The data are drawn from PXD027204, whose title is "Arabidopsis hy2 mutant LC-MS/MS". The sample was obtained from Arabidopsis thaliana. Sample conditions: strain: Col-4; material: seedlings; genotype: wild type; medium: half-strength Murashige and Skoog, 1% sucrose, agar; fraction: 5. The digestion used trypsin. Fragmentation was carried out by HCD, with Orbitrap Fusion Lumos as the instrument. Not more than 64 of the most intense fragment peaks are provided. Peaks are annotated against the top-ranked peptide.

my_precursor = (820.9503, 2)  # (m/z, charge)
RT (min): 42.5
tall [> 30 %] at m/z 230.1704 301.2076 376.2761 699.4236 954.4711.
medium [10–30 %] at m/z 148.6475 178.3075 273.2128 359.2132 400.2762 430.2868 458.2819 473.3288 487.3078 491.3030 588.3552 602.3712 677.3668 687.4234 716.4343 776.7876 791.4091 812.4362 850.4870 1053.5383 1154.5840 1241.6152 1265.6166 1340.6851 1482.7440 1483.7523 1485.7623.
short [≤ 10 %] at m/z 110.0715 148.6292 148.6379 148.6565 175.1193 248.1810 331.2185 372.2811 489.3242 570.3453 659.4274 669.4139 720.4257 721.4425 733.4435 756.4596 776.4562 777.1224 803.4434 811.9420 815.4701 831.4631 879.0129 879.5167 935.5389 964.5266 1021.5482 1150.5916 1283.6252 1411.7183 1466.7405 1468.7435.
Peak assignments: 376.2761 [y1], 491.3030 [y2], 677.3668 [y4], 791.4091 [y5], 954.4711 [y6], 1053.5383 [y7], 1154.5840 [y8], 1241.6152 [y9], 1340.6851 [y10], 301.2076 [b1], 400.2762 [b2], 487.3078 [b3], 588.3552 [b4], 687.4234 [b5], 850.4870 [b6], 964.5266 [b7], 1021.5482 [b8], 1150.5916 [b9], 1265.6166 [b10], 570.3453 [b4-H2O], 669.4139 [b5-H2O], 273.2128 [a1], 372.2811 [a2], 659.4274 [a5], 811.9420 [precursor-H2O++], 812.4362 [precursor-NH3++], 230.1704 [tag ion]
Ranked matches: {"(+229.16)-AVSTVYNGEDK(+229.16)": "99%"}
Matched intensity: 58%
Backbone bonds with an ion: 10 of 10
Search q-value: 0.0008
Observed mass: 1639.886 Da